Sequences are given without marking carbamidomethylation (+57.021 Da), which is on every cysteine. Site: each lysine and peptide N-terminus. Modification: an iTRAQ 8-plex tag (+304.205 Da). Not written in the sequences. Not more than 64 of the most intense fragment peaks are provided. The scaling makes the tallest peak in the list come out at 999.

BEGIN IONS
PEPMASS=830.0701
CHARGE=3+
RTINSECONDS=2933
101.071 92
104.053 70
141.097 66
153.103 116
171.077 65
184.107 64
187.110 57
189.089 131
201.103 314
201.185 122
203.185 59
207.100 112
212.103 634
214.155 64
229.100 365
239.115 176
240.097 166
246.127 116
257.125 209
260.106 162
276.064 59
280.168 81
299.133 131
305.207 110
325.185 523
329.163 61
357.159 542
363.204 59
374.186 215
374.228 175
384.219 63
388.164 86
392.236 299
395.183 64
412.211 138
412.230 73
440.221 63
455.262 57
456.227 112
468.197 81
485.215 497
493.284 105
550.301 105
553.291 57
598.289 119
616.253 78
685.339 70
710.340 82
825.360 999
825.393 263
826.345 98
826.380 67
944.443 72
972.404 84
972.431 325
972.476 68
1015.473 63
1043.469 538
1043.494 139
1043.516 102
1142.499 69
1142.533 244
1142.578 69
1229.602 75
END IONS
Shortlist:
  STGCDFAVSPNLMPMQQIST 0.90
Mods: only the fixed ones
Chemical formula: C98[13C]7H170N27[15N]O35S3
Monoisotopic mass: 2487.1751 Da
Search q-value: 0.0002
Residues the ladder does not order: S9-I18, S19-T20
Fragment annotation:
imm Q	101.071
imm M	104.053
y2-H2O	189.089
y2	207.100
SPN internal	299.133
intact tag	305.207
PNL internal	325.185
PMQ internal	357.159
MQQ internal	388.164
b1	392.236
PNLM internal	456.227
PMQQ internal	485.215
b2	493.284
b3	550.301
b4	710.340
b5	825.360
a6	944.443
b6	972.431
a7	1015.473
b7	1043.469
b8	1142.533

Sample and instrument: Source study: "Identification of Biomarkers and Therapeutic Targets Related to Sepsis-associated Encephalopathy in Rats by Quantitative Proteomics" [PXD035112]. organism=Rattus norvegicus. The sample: strain: Sprague-Dawley; material: whole brain tissue; time: 24 h after surgery; mixed groups: cecal ligation and puncture sepsis and sham surgery. The digesting enzyme was trypsin. Instrument | TripleTOF 5600.